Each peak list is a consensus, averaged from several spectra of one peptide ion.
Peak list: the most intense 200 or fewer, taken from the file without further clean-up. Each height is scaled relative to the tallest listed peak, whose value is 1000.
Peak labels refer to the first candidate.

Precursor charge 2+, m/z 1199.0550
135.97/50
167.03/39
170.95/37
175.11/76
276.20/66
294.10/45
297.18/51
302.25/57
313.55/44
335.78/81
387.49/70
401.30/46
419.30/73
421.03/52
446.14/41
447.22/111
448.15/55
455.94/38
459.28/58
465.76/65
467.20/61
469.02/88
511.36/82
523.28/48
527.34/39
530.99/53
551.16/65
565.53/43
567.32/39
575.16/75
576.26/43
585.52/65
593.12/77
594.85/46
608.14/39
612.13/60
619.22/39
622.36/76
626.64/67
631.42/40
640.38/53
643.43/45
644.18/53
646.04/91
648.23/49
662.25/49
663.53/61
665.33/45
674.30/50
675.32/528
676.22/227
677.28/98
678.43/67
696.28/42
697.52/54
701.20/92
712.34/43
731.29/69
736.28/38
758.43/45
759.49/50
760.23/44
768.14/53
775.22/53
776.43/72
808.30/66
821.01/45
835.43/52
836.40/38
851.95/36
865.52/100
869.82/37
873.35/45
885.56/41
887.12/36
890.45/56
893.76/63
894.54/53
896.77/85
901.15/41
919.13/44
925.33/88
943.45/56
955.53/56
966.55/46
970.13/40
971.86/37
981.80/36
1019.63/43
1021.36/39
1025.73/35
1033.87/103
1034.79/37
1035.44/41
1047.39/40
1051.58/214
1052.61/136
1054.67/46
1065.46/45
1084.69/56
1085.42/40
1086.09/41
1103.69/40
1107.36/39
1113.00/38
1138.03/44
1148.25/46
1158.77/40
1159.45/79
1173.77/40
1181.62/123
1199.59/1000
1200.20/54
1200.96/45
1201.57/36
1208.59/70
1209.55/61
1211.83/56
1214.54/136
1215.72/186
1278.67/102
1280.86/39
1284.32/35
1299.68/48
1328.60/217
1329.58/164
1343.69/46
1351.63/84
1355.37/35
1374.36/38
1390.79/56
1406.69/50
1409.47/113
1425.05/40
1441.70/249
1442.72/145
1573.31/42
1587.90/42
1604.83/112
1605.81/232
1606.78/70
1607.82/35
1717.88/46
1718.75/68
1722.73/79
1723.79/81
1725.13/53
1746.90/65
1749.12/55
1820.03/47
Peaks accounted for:
| m/z | ion |
|---|---|
| 135.97 | imm Y |
| 175.11 | y1 |
| 276.20 | y2 |
| 446.14 | b4-18 |
| 447.22 | b4-17 |
| 575.16 | b5-18 |
| 593.12 | b5 |
| 622.36 | y6 |
| 662.25 | b6-18 |
| 775.22 | b7-18 |
| 836.40 | y8 |
| 1051.58 | y11 |
| 1052.61 | y11 13C |
| 1214.54 | y12 |
| 1328.60 | y13 |
| 1441.70 | y14 |
| 1442.72 | y14 13C |
| 1604.83 | y15 |
| 1717.88 | y16 |
Proposed peptide: EYGNESIYLNYGTGTLGGTMTR [99%]
Modified residues: none
Molecular formula: C103H157N27O37S
Monoisotopic mass: 2396.0954 Da
Protein match: Dimethyl sulfoxide reductase DmsA (dmsA, P18775)
Residues: 157-178
Protein's organism: Escherichia coli
Order not fixed by the main ion series: E1-E5, G12-G14, T15-L16, G17-M20

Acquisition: The sample is from Escherichia coli. Fragment ions were generated by HCD. Fragment tolerance: 0.5 m/z.